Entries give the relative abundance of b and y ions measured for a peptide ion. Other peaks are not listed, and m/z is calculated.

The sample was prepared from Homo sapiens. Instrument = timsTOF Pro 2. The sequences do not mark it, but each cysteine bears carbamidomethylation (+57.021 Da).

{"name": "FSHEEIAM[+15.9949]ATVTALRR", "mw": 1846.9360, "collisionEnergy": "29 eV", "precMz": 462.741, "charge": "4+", "peaks": [[961.4084, 38, "b8"], [887.5421, 35, "y8"], [814.3730, 25, "b7"], [743.3359, 37, "b6"], [630.2518, 69, "b5"], [616.3889, 25, "y5"], [553.3110, 77, "y10++"], [517.7924, 100, "y9++"], [501.2092, 46, "b4"], [444.2747, 51, "y8++"], [408.7561, 54, "y7++"], [372.1666, 62, "b3"], [235.1077, 5, "b2"]]}

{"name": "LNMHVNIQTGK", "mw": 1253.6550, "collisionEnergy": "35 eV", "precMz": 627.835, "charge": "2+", "peaks": [[1108.5568, 55, "b10"], [1051.5353, 10, "b9"], [1027.5353, 57, "y9"], [950.4877, 41, "b8"], [896.4948, 57, "y8"], [822.4291, 93, "b7"], [759.4359, 98, "y7"], [660.3675, 52, "y6"], [595.3021, 100, "b5"]]}

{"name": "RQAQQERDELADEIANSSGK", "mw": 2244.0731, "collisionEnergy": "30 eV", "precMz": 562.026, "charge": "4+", "peaks": [[920.4319, 11, "y9"], [841.9083, 36, "b14++"], [805.4050, 24, "y8"], [785.3662, 100, "b13++"], [741.3638, 49, "b6"], [720.8449, 33, "b12++"], [676.3624, 24, "y7"], [663.3315, 72, "b11++"], [627.8129, 73, "b10++"], [571.2709, 46, "b9++"], [563.2784, 69, "y6"], [506.7496, 40, "b8++"], [492.2412, 29, "y5"], [449.2361, 49, "b7++"], [378.1983, 20, "y4"], [356.2041, 9, "b3"], [291.1663, 36, "y3"]]}

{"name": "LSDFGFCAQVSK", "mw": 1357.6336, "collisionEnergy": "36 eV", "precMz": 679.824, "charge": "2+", "peaks": [[1245.5569, 28, "y11"], [1158.5248, 26, "y10"], [1043.4979, 35, "y9"], [898.3763, 25, "b8"], [896.4294, 100, "y8"], [839.4080, 17, "y7"], [827.3392, 13, "b7"], [692.3396, 28, "y6"], [667.3086, 18, "b6"], [532.3090, 32, "y5"], [520.2402, 15, "b5"], [463.2187, 37, "b4"], [461.2718, 27, "y4"], [333.2133, 30, "y3"], [316.1503, 17, "b3"], [234.1448, 18, "y2"]]}